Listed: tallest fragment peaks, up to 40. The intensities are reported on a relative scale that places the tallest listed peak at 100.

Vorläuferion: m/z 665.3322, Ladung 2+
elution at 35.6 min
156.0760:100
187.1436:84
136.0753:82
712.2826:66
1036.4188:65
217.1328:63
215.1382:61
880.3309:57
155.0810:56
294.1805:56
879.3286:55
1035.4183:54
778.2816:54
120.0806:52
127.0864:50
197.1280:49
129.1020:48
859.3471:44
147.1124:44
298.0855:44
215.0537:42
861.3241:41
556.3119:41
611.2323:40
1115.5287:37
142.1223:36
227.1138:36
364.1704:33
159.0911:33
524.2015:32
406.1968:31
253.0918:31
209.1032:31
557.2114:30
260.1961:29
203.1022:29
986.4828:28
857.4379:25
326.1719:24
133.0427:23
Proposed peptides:
- LTEEDSVYVFK, 99%
Mods: none; Elemental formula: C61H92N12O21; Theoretical neutral mass: 1328.6500 Da; Backbone bonds with an ion: 6 of 10; Protein match: Calsequestrin-1 (Casq1, O09165); Residues: 123-133; Cleavage: one end was not made by the enzyme
Peaks accounted for:
156.0760:100 (n/a)
187.1436:84 (a2)
136.0753:82 (immonium Y)
712.2826:66 (n/a)
1036.4188:65 (n/a)
217.1328:63 (n/a)
215.1382:61 (b2)
880.3309:57 (n/a)
155.0810:56 (n/a)
294.1805:56 (y2)
879.3286:55 (n/a)
1035.4183:54 (n/a)
778.2816:54 (n/a)
120.0806:52 (immonium F)
127.0864:50 (n/a)
197.1280:49 (b2-H2O)
129.1020:48 (y1-H2O)
859.3471:44 (n/a)
147.1124:44 (y1)
298.0855:44 (n/a)
215.0537:42 (n/a)
861.3241:41 (n/a)
556.3119:41 (y4)
611.2323:40 (n/a)
1115.5287:37 (y9)
142.1223:36 (n/a)
227.1138:36 (n/a)
364.1704:33 (n/a)
159.0911:33 (n/a)
524.2015:32 (n/a)
406.1968:31 (n/a)
253.0918:31 (n/a)
209.1032:31 (n/a)
557.2114:30 (n/a)
260.1961:29 (n/a)
203.1022:29 (n/a)
986.4828:28 (y8)
857.4379:25 (y7)
326.1719:24 (b3-H2O)
133.0427:23 (n/a)

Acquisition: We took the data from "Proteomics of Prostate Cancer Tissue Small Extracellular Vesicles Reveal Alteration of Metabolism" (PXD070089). The sample was sourced from Mus musculus. Experimental condition: material: prostate tissue small extracellular vesicles; extract: ultracentrifugation with iodixanol density cushion. Enzyme: trypsin. MS2 spectra: HCD, acquired on Q Exactive HF.